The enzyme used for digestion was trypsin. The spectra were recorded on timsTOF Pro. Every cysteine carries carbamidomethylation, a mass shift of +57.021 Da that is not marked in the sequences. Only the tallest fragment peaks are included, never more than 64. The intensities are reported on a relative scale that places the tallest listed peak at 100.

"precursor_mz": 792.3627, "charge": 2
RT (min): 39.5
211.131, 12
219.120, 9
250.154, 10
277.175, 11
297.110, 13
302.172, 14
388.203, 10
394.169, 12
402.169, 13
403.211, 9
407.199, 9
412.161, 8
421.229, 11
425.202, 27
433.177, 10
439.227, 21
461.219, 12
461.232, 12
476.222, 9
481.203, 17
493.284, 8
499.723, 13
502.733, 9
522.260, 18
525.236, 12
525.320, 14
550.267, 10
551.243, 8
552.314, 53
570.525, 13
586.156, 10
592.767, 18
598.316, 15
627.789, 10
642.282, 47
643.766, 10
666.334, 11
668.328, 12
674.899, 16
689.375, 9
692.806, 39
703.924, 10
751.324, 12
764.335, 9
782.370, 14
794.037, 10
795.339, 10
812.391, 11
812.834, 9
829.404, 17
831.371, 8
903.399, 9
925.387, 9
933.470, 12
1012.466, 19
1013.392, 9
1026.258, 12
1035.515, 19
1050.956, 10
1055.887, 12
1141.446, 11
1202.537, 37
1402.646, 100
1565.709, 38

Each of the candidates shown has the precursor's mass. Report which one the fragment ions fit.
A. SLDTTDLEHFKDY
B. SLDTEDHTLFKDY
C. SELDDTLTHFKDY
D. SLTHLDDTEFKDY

It is D, SLTHLDDTEFKDY. The matched b and y ions number 4 for A, 4 for B, 5 for C and 8 for D.

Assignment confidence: 99%
Identified fragments: y2+ (297.110) | b3+ (302.172) | y3-H2O+ (407.199) | y3+ (425.202) | b4+ (439.227) | HLDD internal (481.203) | b5+ (552.314) | b7+ (782.370) | b9+ (1012.466) | b12+ (1402.646)